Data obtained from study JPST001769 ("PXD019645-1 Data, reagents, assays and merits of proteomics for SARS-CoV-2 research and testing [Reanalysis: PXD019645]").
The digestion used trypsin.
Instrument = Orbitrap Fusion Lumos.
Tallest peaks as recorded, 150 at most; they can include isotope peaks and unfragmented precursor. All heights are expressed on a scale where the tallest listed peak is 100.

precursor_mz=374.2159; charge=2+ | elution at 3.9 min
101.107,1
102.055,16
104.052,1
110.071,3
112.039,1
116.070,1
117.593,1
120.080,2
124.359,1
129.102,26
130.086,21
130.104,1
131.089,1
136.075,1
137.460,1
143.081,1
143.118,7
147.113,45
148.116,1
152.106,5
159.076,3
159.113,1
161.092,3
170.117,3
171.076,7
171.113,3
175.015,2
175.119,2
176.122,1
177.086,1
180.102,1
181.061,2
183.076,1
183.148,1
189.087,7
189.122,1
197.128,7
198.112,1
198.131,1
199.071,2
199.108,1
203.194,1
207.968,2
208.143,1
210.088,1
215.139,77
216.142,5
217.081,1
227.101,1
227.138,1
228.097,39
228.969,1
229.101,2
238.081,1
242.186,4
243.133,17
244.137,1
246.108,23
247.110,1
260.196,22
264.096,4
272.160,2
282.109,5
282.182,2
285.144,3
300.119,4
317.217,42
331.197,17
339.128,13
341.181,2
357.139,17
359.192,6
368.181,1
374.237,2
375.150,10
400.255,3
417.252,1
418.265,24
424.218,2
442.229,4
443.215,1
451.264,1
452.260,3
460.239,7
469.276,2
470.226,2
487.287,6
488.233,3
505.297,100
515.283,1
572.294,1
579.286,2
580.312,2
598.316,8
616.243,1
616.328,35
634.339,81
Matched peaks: 101.107 [imm K], 102.055 [imm E], 129.102 [y1-H2O], 130.086 [y1-NH3], 130.104 [y1-H2O 13C], 131.089 [y1-NH3 13C], 143.118 [int GL-CO], 147.113 [y1], 148.116 [y1 13C], 159.076 [int TG], 161.092 [int ST-CO], 171.076 [int ST-H2O], 171.113 [int GL], 189.087 [int ST], 199.071 [int ES-H2O], 215.139 [a2], 216.142 [a2 13C], 217.081 [int ES], 228.097 [int STG-H2O], 229.101 [int STG-H2O 13C], 242.186 [y2-H2O], 243.133 [b2], 244.137 [b2 13C], 246.108 [int STG], 247.110 [int STG 13C], 260.196 [y2], 272.160 [int TGL], 317.217 [y3], 359.192 [int STGL], 375.150 [int ESTG], 400.255 [y4-H2O], 418.265 [y4], 460.239 [a5], 470.226 [b5-H2O], 487.287 [y5-H2O], 488.233 [b5], 505.297 [y5], 616.328 [y6-H2O], 634.339 [y6]
Match: LESTGLK
Match confidence: 99%
Modifications: none | Monoisotopic mass: 746.4174 Da | Error: -0.2 ppm | Share of listed intensity explained: 82% | Bonds covered: 6 of 6 | Measured neutral mass: 746.417 Da